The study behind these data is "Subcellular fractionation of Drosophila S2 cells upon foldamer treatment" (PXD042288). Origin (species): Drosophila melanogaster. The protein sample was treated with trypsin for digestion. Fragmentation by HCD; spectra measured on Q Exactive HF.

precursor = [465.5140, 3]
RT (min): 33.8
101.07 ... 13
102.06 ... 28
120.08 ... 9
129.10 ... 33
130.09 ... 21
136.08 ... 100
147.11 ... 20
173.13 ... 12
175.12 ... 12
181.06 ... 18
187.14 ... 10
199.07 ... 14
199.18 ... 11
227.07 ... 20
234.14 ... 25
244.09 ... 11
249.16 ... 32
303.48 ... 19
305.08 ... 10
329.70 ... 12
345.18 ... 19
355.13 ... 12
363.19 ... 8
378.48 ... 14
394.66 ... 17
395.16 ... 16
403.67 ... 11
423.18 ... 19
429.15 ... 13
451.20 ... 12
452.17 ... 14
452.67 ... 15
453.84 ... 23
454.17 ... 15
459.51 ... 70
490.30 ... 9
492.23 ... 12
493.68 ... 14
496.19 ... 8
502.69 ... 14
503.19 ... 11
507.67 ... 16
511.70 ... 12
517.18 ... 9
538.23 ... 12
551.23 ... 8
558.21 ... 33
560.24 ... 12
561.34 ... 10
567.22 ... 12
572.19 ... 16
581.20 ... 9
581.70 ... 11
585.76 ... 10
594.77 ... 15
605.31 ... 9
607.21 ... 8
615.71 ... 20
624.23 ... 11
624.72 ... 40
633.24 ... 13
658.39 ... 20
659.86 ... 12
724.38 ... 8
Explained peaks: {"y1 +K": 147.11, "y2 +S": 234.14, "y3 +E": 363.19, "y4 +E": 492.23, "y5 +L": 605.31, "y8++ +TD(ca)Y": 511.70, "y10++ +DQ": 633.24, "y1-H2O": 129.10, "y1-NH3": 130.09, "y3-H2O": 345.18, "y7-NH3++": 452.67, "y8-H2O++": 502.69, "y8-NH3++": 503.19, "y9-NH3++": 567.22, "y10-H2O++": 624.23, "b2-H2O": 227.07, "b3-H2O": 355.13, "a1": 102.06, "p-H2O+++": 459.51, "DQ internal": 244.09, "imm. Q": 101.07, "imm. Y": 136.08}
Peptide call: EDQTDYLEESK + a calcium ion in place of two protons (+37.947 Da) (site open)
Assignment confidence: good
From protein: Heat shock protein 83 (Hsp83, P02828); Location: 180-190